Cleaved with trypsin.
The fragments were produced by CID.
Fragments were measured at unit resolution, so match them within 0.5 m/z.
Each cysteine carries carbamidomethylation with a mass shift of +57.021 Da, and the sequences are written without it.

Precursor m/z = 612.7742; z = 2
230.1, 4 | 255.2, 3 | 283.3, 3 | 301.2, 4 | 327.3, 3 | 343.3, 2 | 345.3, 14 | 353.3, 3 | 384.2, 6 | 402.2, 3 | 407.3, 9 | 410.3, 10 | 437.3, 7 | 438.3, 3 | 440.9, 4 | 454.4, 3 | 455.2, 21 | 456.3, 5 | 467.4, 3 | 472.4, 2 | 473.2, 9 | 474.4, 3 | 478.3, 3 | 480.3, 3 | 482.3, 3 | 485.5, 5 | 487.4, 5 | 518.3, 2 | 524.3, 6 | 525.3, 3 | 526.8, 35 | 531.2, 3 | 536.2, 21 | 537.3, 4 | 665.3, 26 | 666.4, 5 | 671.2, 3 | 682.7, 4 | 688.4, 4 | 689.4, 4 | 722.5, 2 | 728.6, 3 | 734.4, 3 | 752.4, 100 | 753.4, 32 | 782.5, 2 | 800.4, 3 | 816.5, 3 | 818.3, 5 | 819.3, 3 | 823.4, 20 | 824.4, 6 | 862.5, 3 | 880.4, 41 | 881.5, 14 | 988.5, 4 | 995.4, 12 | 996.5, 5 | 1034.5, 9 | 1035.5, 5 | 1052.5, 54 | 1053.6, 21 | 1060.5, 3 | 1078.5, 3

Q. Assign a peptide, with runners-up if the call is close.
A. TAGDGASEEM[Oxidation]LK (confidence 99%)

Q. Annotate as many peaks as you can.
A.
407.3  y(3)
536.2  y(4)
665.3  y(5)
752.4  y(6)
823.4  y(7)
880.4  y(8)
995.4  y(9)
1052.5  y(10)
526.8  y(10)(2+)
230.1  b(3)
345.3  b(4)
402.2  b(5)
473.2  b(6)
818.3  b(9)
1078.5  b(11)
518.3  y(4)-H2O
734.4  y(6)-H2O
862.5  y(8)-H2O
1034.5  y(10)-H2O
327.3  b(4)-H2O
384.2  b(5)-H2O
455.2  b(6)-H2O
671.2  b(8)-H2O
800.4  b(9)-H2O
1060.5  b(11)-H2O
456.3  b(6)-H2O+i
474.4  b(6)+i
537.3  y(4)+i
666.4  y(5)+i
753.4  y(6)+i
819.3  b(9)+i
824.4  y(7)+i
881.5  y(8)+i
996.5  y(9)+i
1053.6  y(10)+i

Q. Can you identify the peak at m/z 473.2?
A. At m/z 473.2: b(6), corresponding to the first 6 residues (TAGDGA), charge 1+.

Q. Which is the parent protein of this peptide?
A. Ribonuclease G (B9G79_00465, A0A1Z3N3T9, Bdellovibrio bacteriovorus), residues 186 to 197.

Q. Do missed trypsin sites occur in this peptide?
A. No.